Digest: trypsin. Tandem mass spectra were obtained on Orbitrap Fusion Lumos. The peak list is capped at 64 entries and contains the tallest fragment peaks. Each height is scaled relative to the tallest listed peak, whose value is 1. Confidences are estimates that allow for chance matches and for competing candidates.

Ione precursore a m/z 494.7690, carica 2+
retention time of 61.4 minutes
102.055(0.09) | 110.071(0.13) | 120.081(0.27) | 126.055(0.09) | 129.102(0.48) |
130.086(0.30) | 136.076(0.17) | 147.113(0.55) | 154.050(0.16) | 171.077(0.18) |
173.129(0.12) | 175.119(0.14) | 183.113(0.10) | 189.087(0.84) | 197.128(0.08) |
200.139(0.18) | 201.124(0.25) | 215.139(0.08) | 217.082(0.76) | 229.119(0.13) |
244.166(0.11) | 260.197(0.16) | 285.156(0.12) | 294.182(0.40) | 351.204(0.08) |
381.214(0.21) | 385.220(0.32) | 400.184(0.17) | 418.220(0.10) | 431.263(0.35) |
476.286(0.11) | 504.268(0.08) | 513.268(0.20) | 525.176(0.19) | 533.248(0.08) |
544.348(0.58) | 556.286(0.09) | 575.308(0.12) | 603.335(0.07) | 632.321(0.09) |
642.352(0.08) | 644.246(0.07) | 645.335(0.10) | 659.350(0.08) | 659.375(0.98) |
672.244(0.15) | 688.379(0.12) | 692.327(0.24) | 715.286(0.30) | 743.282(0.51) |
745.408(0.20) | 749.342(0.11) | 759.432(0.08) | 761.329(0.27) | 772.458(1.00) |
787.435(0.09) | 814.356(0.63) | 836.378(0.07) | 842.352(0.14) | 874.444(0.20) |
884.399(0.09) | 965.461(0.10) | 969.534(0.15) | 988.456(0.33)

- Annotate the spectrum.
  102.055 = imm E; 129.102 = y1-H2O; 130.086 = y1-NH3; 147.113 = y1; 189.087 = a2; 217.082 = b2; 260.197 = y2; 285.156 = int LGN; 400.184 = int DLGN; 431.263 = y4; 544.348 = y5; 642.352 = y6-NH3; 659.375 = y6; 772.458 = y7

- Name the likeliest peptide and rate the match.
  SEIDLGNIK, probability 99%
Likely also present: DRLPYSGPEDGFK [z=3] - 294.182 = y2; 351.204 = y3; 385.220 = b3; 645.335 = b5; 692.327 = y6; 836.378 = y8